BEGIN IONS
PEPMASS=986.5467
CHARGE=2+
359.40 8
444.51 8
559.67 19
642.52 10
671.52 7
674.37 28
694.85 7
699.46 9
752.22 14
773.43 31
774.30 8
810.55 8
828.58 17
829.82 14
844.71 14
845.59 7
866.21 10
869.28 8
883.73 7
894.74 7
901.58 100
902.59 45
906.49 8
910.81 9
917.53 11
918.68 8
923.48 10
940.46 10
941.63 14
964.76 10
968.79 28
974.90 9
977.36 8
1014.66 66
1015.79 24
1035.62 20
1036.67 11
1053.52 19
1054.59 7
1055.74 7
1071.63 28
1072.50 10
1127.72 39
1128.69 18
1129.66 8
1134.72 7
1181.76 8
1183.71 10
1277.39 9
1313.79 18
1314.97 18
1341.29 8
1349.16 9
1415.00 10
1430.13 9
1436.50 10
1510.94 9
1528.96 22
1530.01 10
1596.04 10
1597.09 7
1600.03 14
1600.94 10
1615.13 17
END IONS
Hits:
1) STAIANTWIIGAVDSILAR (0.99)
Formula: C88H146N24O27; Mass error: -0.0 ppm; Bond coverage: 11 of 18; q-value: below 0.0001
Interpreted peaks: 359.40 = y_3+; 642.52 = b_7-NH3+; 674.37 = y_6+; 773.43 = y_7+; 774.30 = y_7+ 13C; 828.58 = b_8-NH3+; 901.58 = y_9+; 902.59 = y_9+ 13C; 940.46 = b_9-H2O+; 941.63 = b_9-NH3+; 1014.66 = y_10+; 1015.79 = y_10+ 13C; 1071.63 = b_10+; 1072.50 = b_10+ 13C; 1127.72 = y_11+; 1128.69 = b_11+; 1129.66 = b_11+ 13C; 1181.76 = b_12-H2O+; 1313.79 = y_12+; 1314.97 = y_12+ 13C; 1415.00 = y_13+; 1510.94 = y_14-H2O+; 1528.96 = y_14+; 1530.01 = y_14+ 13C; 1600.03 = y_15+; 1600.94 = y_15+ 13C

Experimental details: Organisms in this study: Bathymodiolus thermophilus and Bathymodiolus azoricus. Experimental condition: material: gill tissue. The peptides result from digestion with trypsin. Expect fragment mass errors of up to 0.5 m/z.